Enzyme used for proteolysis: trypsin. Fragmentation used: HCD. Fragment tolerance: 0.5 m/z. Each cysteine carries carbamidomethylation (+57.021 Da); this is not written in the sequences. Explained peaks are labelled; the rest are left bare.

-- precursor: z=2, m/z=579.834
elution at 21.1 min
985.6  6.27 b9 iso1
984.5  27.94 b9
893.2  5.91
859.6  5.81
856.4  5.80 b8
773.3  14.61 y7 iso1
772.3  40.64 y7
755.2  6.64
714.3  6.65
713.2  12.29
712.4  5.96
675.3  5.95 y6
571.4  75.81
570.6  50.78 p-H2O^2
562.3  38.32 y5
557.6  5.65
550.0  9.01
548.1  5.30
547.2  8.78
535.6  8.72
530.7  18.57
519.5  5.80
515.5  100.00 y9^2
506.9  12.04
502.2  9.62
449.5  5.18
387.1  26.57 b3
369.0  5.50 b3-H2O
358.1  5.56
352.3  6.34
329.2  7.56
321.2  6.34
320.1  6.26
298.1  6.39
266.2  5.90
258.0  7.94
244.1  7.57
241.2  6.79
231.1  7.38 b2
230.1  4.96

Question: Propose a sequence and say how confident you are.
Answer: ETRPLSATKR 0.99